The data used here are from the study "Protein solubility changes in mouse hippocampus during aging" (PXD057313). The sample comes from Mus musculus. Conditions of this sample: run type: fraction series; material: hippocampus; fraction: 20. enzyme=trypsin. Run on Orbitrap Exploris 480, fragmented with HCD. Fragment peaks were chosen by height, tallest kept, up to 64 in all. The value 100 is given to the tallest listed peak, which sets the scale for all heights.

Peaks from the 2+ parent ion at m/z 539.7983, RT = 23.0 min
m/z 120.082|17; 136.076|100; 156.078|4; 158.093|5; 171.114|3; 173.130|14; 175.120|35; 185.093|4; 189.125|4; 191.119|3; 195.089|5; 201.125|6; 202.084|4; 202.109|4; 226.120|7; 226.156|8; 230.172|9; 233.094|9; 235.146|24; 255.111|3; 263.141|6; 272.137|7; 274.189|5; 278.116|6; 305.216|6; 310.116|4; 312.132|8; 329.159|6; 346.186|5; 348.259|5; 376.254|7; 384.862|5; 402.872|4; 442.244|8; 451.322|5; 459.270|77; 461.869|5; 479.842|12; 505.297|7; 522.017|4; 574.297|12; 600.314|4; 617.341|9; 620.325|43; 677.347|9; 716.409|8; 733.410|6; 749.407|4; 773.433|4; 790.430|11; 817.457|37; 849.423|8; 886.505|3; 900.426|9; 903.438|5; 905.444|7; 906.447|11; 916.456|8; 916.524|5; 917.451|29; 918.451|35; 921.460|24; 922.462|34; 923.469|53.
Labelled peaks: [(158.093, "y1-NH3"), (175.120, "y1"), (272.137, "y2-NH3"), (305.216, "cleaved tag"), (329.159, "y3-NH3"), (346.186, "y3"), (348.259, "a1"), (376.254, "b1"), (442.244, "y4-NH3"), (459.270, "y4"), (505.297, "b2"), (574.297, "y5"), (620.325, "b3"), (733.410, "b4"), (790.430, "b5")]
Match: [TMTpro]-AEDLGNR
Reliability: very high, 99%
Could also be: none in contention
Modified residues: a TMTpro tag on the N-terminus | Theoretical neutral mass: 1077.5739 Da | Precursor error: +7.5 ppm | Matched intensity: 28% | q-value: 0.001 | Observed mass: 1077.582 Da